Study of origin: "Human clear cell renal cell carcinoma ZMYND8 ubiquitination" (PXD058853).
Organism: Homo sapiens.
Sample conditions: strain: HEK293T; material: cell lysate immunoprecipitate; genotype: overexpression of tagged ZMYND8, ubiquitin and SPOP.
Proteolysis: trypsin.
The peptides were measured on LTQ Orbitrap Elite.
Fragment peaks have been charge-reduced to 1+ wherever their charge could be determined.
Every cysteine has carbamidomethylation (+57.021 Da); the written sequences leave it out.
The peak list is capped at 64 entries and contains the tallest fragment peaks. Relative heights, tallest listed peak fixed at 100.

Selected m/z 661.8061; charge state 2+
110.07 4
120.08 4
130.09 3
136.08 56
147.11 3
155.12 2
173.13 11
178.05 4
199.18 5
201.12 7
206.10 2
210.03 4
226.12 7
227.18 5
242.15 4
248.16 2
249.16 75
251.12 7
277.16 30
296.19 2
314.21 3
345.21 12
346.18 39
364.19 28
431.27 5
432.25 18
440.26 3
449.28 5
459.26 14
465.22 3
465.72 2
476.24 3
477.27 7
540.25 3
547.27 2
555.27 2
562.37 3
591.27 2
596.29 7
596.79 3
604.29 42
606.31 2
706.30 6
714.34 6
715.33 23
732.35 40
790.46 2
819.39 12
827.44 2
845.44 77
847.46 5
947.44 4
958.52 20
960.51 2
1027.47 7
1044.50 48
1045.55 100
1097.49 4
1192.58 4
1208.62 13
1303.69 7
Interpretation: MFPQLDDEATR
Match confidence: fairly confident
Formula: C56H87N15O20S
Monoisotopic mass: 1321.5973 Da
Precursor error: +0.3 ppm
Share of listed intensity explained: 13%
Backbone bonds with an ion: 7 of 10
From protein: Guanine nucleotide-binding protein-like 3-like protein (GNL3L, Q9NVN8)
Location: 111-121
Taxon: Homo sapiens
Order not shown by the fragments: E8-R11
Peaks accounted for:
  476.24 y4
  591.27 y5
  706.30 y6
  819.39 y7
  947.44 y8
  1044.50 y9
  596.29 y10 2+
  465.22 y8-H2O 2+
  1027.47 y9-NH3
  714.34 b6-H2O
  251.12 a2
  120.08 F immonium